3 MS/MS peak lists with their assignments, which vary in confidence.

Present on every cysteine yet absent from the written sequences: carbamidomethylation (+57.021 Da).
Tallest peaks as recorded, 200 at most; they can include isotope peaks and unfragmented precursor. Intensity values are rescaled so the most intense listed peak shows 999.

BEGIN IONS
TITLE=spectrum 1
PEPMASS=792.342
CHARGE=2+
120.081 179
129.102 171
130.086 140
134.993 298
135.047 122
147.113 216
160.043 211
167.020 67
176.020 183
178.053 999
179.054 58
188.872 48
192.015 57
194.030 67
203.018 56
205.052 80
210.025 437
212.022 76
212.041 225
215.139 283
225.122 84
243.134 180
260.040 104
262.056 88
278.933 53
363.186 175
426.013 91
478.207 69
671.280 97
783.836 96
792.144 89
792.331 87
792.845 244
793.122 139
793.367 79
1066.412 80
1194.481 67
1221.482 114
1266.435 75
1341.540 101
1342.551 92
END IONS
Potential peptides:
1. ELFETDSVYDSEK with a sodium ion in place of a proton (+21.982 Da) (unlocalised) (prob. 0.40)
Precursor neutral mass: 1582.669 Da
Marked peaks:
147.113 y1+
363.186 y3+
478.207 y4+
1194.481 y10+
1341.540 y11+
671.280 y11++
243.134 b2+
1221.482 b10+
129.102 y1-H2O+
130.086 y1-NH3+
225.122 b2-H2O+
215.139 a2+
783.836 precursor-NH3++
120.081 immonium F
1342.551 y11+ isotope

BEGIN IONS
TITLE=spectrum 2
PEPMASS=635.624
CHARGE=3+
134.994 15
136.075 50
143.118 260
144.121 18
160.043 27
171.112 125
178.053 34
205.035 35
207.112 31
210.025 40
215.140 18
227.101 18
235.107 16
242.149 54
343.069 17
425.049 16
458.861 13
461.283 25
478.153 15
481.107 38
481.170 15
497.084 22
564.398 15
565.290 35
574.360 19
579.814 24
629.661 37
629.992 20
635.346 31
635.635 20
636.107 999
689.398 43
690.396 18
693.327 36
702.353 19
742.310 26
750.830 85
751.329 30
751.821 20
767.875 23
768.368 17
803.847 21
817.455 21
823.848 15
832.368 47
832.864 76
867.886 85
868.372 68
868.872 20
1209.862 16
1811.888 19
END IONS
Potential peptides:
1. GLAYDTSDDQQDITRGK + a sodium ion in place of a proton (+21.982 Da) (site open) (prob. 0.90)
Precursor neutral mass: 1903.850 Da
Marked peaks:
461.283 y4+
574.360 y5+
689.398 y6+
817.455 y7+
693.327 y12++
750.830 y13++
832.368 y14++
867.886 y15++
171.112 b2+
242.149 b3+
742.310 y13-NH3++
823.848 y14-NH3++
143.118 a2+
207.112 int. AY-CO
215.140 int. IT
235.107 int. AY
136.075 immonium Y
144.121 a2+ isotope
690.396 y6+ isotope
751.329 y13++ isotope
832.864 y14++ isotope

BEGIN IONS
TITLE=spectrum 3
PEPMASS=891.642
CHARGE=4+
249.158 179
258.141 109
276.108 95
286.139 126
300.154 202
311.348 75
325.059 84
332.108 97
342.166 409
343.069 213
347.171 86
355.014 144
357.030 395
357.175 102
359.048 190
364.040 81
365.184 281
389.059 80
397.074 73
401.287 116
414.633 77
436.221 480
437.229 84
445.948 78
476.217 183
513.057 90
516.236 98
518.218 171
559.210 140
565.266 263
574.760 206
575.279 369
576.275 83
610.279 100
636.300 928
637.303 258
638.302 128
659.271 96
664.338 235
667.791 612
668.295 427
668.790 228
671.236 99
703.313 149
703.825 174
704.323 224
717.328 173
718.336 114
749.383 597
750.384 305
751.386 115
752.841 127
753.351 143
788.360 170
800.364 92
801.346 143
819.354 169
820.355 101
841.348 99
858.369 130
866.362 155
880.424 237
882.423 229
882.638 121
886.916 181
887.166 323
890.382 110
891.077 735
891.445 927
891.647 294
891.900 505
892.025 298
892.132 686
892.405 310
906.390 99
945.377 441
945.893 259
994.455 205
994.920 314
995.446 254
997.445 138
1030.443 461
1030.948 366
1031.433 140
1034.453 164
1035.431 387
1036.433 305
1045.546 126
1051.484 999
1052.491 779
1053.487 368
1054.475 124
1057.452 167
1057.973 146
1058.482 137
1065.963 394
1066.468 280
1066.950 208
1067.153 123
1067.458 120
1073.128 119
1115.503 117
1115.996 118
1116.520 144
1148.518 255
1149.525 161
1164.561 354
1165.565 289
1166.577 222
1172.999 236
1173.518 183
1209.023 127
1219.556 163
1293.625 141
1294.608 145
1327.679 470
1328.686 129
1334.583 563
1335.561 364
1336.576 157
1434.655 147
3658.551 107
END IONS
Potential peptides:
1. MSKEVEDSELADVAAVSAGNNDEIGNMIAEAMSK and a calcium ion in place of two protons (+37.947 Da), position not fixed by the fragments (prob. 0.90)
From protein: Chaperonin 60 subunit beta 1, chloroplastic (CPN60B1, P21240) | Precursor neutral mass: 3562.539 Da
Marked peaks:
365.184 y3+
436.221 y4+
565.266 y5+
636.300 y6+
749.383 y7+
880.424 y8+
994.455 y9+
1051.484 y10+
1164.561 y11+
1293.625 y12+
866.362 y16++
945.377 y18++
994.920 y19++
1030.443 y20++
1065.963 y21++
1115.503 y22++
1172.999 y23++
347.171 b3+
476.217 b4+
575.279 b5+
704.323 b6+
819.354 b7+
906.390 b8+
1035.431 b9+
518.218 b9++
1148.518 b10+
574.760 b10++
1219.556 b11+
610.279 b11++
1334.583 b12+
667.791 b12++
717.328 b13++
752.841 b14++
788.360 b15++
1034.453 y10-NH3+
1057.452 y21-NH3++
801.346 b7-H2O+
659.271 b12-NH3++
891.647 precursor++++
286.139 int. ADV
300.154 int. LAD
332.108 int. EDS
357.175 int. ADVA
637.303 y6+ isotope
638.302 y6+ 2nd isotope
668.295 b12++ isotope
750.384 y7+ isotope
751.386 y7+ 2nd isotope
820.355 b7+ isotope
891.900 precursor++++ isotope
1030.948 y20++ isotope
1036.433 b9+ isotope
1052.491 y10+ isotope
1053.487 y10+ 2nd isotope
1066.468 y21++ isotope
1115.996 y22++ isotope
1149.525 b10+ isotope
1165.565 y11+ isotope
1166.577 y11+ 2nd isotope

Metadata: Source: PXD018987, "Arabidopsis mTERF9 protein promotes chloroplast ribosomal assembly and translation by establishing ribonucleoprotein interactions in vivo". Origin (species): Arabidopsis thaliana. The digest was prepared with trypsin. What were the spectra measured on? Q Exactive.